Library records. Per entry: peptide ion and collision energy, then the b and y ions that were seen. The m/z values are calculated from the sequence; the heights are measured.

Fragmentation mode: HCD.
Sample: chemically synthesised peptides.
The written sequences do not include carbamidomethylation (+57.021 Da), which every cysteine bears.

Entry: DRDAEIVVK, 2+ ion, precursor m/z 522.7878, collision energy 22
#1 465.274 / 100 [y_8^2]
#2 799.394 / 68 [b_7]
#3 898.463 / 49 [b_8]
#4 147.113 / 38 [y_1]
#5 246.181 / 32 [y_2]
#6 700.326 / 24 [b_6]
#7 400.201 / 20 [b_7^2]
#8 587.242 / 18 [b_5]
#9 458.334 / 17 [y_4]
#10 345.250 / 7 [y_3]
#11 449.735 / 7 [b_8^2]
#12 658.413 / 5 [y_6]
#13 387.162 / 4 [b_3]
#14 773.440 / 3 [y_7]

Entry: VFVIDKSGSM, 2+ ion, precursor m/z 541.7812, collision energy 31
#1 247.144 / 100 [b_2]
#2 737.350 / 75 [y_7]
#3 836.418 / 74 [y_8]
#4 624.266 / 48 [y_6]
#5 346.213 / 18 [b_3]
#6 509.239 / 13 [y_5]
#7 150.058 / 9 [y_1]
#8 983.487 / 9 [y_9]
#9 237.090 / 3 [y_2]
#10 492.247 / 3 [y_9^2]
#11 369.179 / 2 [y_7^2]
#12 381.144 / 2 [y_4]
#13 418.713 / 2 [y_8^2]
#14 933.504 / 2 [b_9]
#15 846.472 / 1 [b_8]

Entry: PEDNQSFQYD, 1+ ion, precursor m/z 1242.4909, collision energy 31
#1 456.173 / 100 [b_4]
#2 584.231 / 85 [b_5]
#3 342.130 / 66 [b_3]
#4 227.103 / 60 [b_2]
#5 671.263 / 48 [b_6]
#6 946.390 / 42 [b_8]
#7 818.332 / 34 [b_7]

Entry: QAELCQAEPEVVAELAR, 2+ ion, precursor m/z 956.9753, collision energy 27
#1 983.552 / 100 [y_9]
#2 1183.632 / 42 [y_11]
#3 1112.595 / 41 [y_10]
#4 1471.721 / 32 [y_13]
#5 329.146 / 23 [b_3]
#6 1311.690 / 23 [y_12]
#7 442.230 / 13 [b_4]
#8 559.320 / 13 [y_5]
#9 930.399 / 13 [b_8]
#10 602.260 / 11 [b_5]
#11 658.388 / 11 [y_6]
#12 1584.805 / 11 [y_14]
#13 200.103 / 10 [b_2]
#14 801.356 / 7 [b_7]
#15 359.240 / 6 [y_3]
#16 175.119 / 5 [y_1]
#17 730.319 / 5 [b_6]
#18 757.457 / 5 [y_7]
#19 246.156 / 4 [y_2]
#20 488.283 / 4 [y_4]
#21 1713.848 / 4 [y_15]
#22 886.499 / 3 [y_8]
#23 736.364 / 2 [y_13^2]
#24 1354.631 / 2 [b_12]
#25 857.427 / 1 [y_15^2]

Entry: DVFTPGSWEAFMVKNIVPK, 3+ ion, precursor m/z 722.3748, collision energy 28
#1 851.953 / 100 [y_15^2]
#2 244.166 / 42 [y_2]
#3 902.477 / 27 [y_16^2]
#4 215.103 / 26 [b_2]
#5 976.011 / 22 [y_17^2]
#6 362.171 / 17 [b_3]
#7 463.219 / 15 [b_4]
#8 803.427 / 7 [y_14^2]
#9 343.234 / 3 [y_3]
#10 570.361 / 3 [y_5]
#11 698.456 / 3 [y_6]
#12 731.400 / 3 [y_12^2]
#13 797.524 / 3 [y_7]
#14 928.565 / 3 [y_8]
#15 1075.633 / 3 [y_9]
#16 1146.670 / 3 [y_10]
#17 147.113 / 2 [y_1]
#18 774.916 / 1 [y_13^2]
#19 1275.713 / 1 [y_11]

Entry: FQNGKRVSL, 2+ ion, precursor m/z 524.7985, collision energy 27
#1 773.463 / 100 [y_7]
#2 276.134 / 39 [b_2]
#3 659.420 / 23 [y_6]
#4 451.264 / 21 [y_8^2]
#5 387.235 / 19 [y_7^2]
#6 459.251 / 14 [b_8^2]
#7 415.735 / 10 [b_7^2]
#8 474.303 / 7 [y_4]
#9 219.134 / 6 [y_2]
#10 390.177 / 5 [b_3]
#11 132.102 / 4 [y_1]
#12 901.521 / 4 [y_8]
#13 366.201 / 3 [b_6^2]
#14 602.398 / 3 [y_5]
#15 731.395 / 3 [b_6]

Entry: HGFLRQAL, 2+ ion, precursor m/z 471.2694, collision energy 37
#1 804.473 / 100 [y_7]
#2 195.088 / 34 [b_2]
#3 747.451 / 23 [y_6]
#4 600.383 / 11 [y_5]
#5 342.156 / 9 [b_3]
#6 487.299 / 9 [y_4]
#7 132.102 / 7 [y_1]
#8 306.174 / 7 [b_5^2]
#9 405.722 / 5 [b_7^2]
#10 611.341 / 5 [b_5]
#11 370.204 / 4 [b_6^2]
#12 455.240 / 4 [b_4]
#13 203.139 / 2 [y_2]
#14 331.198 / 2 [y_3]

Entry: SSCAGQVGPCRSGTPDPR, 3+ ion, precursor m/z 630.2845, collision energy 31
#1 272.172 / 100 [y_2]
#2 742.357 / 9 [y_14^2]
#3 777.876 / 8 [y_15^2]
#4 600.283 / 6 [y_11^2]
#5 857.891 / 5 [y_16^2]
#6 175.071 / 3 [b_2]
#7 175.119 / 3 [y_1]
#8 335.102 / 3 [b_3]
#9 649.817 / 3 [y_12^2]
#10 713.846 / 2 [y_13^2]
#11 406.139 / 1 [b_4]
#12 591.219 / 1 [b_6]
#13 690.288 / 1 [b_7]

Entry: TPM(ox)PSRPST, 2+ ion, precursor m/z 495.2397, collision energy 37
#1 644.336 / 100 [y_6]
#2 444.716 / 15 [y_8^2]
#3 791.372 / 15 [y_7]
#4 322.672 / 7 [y_6^2]
#5 547.283 / 6 [y_5]
#6 199.108 / 5 [b_2]
#7 304.150 / 3 [y_3]
#8 120.066 / 2 [y_1]
#9 346.143 / 2 [b_3]
#10 396.189 / 2 [y_7^2]
#11 460.251 / 2 [y_4]
#12 435.711 / 1 [b_8^2]
#13 888.424 / 1 [y_8]

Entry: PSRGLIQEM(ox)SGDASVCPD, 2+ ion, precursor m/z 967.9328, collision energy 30
#1 231.098 / 100 [y_2]
#2 391.128 / 63 [y_3]
#3 624.383 / 16 [b_6]
#4 1544.737 / 14 [b_15]
#5 723.338 / 12 [b_14^2]
#6 644.304 / 11 [b_12^2]
#7 752.441 / 10 [b_7]
#8 881.484 / 8 [b_8]
#9 1287.600 / 8 [b_12]
#10 511.299 / 7 [b_5]
#11 679.822 / 7 [b_13^2]
#12 852.888 / 5 [b_16^2]
#13 341.193 / 4 [b_3]
#14 1028.519 / 4 [b_9]
#15 772.872 / 3 [b_15^2]
#16 1445.669 / 3 [b_14]
#17 1704.768 / 3 [b_16]
#18 134.045 / 2 [y_1]
#19 514.763 / 2 [b_9^2]
#20 1115.551 / 2 [b_10]
#21 1172.573 / 2 [b_11]
#22 558.279 / 1 [b_10^2]